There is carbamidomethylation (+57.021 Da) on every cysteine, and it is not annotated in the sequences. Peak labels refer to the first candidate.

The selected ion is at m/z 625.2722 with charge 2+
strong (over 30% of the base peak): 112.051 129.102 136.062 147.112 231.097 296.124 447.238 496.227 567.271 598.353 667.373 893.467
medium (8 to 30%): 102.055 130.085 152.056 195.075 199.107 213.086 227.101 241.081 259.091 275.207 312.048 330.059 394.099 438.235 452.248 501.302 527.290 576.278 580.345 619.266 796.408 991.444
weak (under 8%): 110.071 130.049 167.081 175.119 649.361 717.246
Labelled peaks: a1 at 102.055; y1-H2O at 129.102; y1-NH3 at 130.085; y1 at 147.112; int EP-CO at 199.107; int EP at 227.101; a2 at 231.097; b2-H2O at 241.081; b2 at 259.091; y2 at 275.207; int PES[+79.9663] at 394.099; y8-H3PO4 2+ at 447.238; int PPEK at 452.248; y8 2+ at 496.227; y4 at 501.302; p-H3PO4 2+ at 576.278; y5-H2O at 580.345; y5 at 598.353; y6-H3PO4 at 667.373; int PES[+79.9663]PPE at 717.246; y8-H3PO4 at 893.467; y8 at 991.444
Suggested sequence: EEPES[+79.9663]PPEKK
Confidence: confident, 99%
Alternative assignments: nothing close
Chemical formula: C50H81N12O23P; Theoretical neutral mass: 1248.5275 Da; Bond coverage: 5 of 9; Order not shown by the fragments: P3-S5, P7-E8

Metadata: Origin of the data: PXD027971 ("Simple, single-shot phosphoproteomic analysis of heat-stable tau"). The study covers Macaca mulatta and Rattus norvegicus. Proteins were digested with trypsin. MS instrument: Q Exactive.